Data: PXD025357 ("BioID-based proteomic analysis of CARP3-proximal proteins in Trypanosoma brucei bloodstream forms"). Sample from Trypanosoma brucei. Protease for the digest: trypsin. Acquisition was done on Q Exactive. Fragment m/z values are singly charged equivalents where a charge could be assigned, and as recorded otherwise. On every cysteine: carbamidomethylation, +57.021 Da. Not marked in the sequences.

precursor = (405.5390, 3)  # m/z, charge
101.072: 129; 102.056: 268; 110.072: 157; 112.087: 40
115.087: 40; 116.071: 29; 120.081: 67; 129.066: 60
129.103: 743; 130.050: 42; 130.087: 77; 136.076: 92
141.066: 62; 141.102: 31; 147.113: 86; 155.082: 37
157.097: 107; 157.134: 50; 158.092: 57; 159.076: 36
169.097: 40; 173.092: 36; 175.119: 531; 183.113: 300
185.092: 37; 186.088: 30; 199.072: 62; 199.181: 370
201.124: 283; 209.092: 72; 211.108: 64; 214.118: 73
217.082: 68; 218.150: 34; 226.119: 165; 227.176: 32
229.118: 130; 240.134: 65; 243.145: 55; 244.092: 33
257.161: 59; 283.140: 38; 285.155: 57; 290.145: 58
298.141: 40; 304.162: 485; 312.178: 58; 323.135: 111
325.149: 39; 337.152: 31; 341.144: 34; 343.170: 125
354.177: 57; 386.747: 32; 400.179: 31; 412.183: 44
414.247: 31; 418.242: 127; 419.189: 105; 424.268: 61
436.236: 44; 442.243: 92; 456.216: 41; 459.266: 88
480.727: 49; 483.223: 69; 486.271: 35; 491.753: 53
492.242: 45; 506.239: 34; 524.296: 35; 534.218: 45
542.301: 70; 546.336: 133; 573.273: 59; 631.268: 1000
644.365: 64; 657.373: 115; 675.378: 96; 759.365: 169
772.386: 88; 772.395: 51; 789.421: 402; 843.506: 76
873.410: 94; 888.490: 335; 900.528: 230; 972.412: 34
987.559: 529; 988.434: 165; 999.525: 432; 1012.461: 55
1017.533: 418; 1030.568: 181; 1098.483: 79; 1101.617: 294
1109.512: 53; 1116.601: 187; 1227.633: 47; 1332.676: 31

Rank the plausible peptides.
LIDNKPDDER
How sure: near certain, 99%

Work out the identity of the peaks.
102.06 = imm(E), 112.09 = imm(R-17), 158.09 = y1-17, 175.12 = y1, 199.18 = a2, 227.18 = b2, 304.16 = y2, 419.19 = y3, 534.22 = y4, 631.27 = y5, 759.37 = y6, 873.41 = y7, 988.43 = y8